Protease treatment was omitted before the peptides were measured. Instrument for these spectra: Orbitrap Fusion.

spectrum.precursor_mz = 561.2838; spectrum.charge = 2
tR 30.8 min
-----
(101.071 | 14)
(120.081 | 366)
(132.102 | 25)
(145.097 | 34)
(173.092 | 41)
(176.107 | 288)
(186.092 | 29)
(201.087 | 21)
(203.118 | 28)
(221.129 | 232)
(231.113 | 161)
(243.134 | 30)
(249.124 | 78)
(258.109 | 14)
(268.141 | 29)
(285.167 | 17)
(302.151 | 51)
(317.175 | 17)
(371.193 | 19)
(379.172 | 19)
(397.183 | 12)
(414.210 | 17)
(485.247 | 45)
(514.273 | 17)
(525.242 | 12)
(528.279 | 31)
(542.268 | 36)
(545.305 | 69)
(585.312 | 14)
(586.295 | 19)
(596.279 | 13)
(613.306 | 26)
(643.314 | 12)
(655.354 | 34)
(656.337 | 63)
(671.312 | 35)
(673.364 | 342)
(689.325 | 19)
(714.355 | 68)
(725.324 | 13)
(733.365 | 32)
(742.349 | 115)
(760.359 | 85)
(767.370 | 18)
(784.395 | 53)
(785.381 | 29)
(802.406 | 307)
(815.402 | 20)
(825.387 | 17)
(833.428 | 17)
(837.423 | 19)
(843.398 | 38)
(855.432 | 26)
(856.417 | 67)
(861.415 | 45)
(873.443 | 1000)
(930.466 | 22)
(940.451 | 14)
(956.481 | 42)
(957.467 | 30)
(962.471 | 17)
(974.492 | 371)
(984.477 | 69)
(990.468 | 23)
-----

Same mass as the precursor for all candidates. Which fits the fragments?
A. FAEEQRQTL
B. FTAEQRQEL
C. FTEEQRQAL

Option B. b and y ions matched to peaks: 3 for A, 10 for B and 5 for C.

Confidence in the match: 0.99
Peak annotations: 101.071 -> Q immonium, 120.081 -> F immonium, 132.102 -> y1, 145.097 -> internal-TA-CO, 173.092 -> internal-TA, 201.087 -> internal-AE, 221.129 -> a2, 231.113 -> b2-H2O, 243.134 -> y2-H2O, 249.124 -> b2, 258.109 -> internal-EQ, 285.167 -> internal-QR, 302.151 -> b3-H2O, 371.193 -> y3-H2O, 414.210 -> internal-EQR, 485.247 -> internal-AEQR, 528.279 -> y4-NH3, 542.268 -> internal-EQRQ, 545.305 -> y4, 655.354 -> y5-H2O, 656.337 -> y5-NH3, 673.364 -> y5, 733.365 -> b6, 784.395 -> y6-H2O, 785.381 -> y6-NH3, 802.406 -> y6, 833.428 -> a7, 855.432 -> y7-H2O, 856.417 -> y7-NH3, 861.415 -> b7, 873.443 -> y7, 956.481 -> y8-H2O, 957.467 -> y8-NH3, 962.471 -> a8, 974.492 -> y8, 990.468 -> b8